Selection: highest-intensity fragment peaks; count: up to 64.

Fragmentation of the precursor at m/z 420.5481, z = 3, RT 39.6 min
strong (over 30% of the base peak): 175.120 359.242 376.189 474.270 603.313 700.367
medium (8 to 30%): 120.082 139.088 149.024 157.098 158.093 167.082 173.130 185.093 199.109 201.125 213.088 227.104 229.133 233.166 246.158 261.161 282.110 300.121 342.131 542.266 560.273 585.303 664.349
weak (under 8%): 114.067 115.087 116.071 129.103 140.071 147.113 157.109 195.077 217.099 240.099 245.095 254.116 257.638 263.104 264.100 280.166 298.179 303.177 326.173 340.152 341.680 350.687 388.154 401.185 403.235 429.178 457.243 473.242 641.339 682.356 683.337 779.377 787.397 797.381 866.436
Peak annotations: [(175.120, "y1 +R"), (246.158, "y2 +A"), (359.242, "y3 +I"), (474.270, "y4 +D"), (603.313, "y5 +E"), (700.367, "y6 +P"), (350.687, "y6^2+"), (787.397, "y7 +S"), (261.161, "b2 +IF"), (376.189, "b3 +D"), (473.242, "b4 +P"), (560.273, "b5 +S"), (157.109, "y1-18"), (158.093, "y1-17"), (229.133, "y2-17"), (457.243, "y4-17"), (585.303, "y5-18"), (682.356, "y6-18"), (683.337, "y6-17"), (341.680, "y6-18^2+"), (866.436, "y8-18"), (542.266, "b5-18"), (233.166, "a2"), (157.098, "internal PS-28"), (167.082, "internal PS-18"), (185.093, "internal PS"), (199.109, "internal PE-28"), (213.088, "internal DP"), (227.104, "internal PE"), (263.104, "internal FD"), (282.110, "internal DPS-18"), (300.121, "internal DPS"), (342.131, "internal PED"), (120.082, "imm. F")]
Best candidate: IFDPSPEDIAR (very high, 99%)
Calculated mass: 1258.6194 Da; Intensity explained: 83%; Bonds covered: 9 of 10; Species: Homo sapiens; Neutral mass: 1258.622 Da; Stretches of unproven order: I1-F2

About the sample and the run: The sample originates from Homo sapiens. Proteolysis was carried out with trypsin. MS2 fragmentation method: HCD.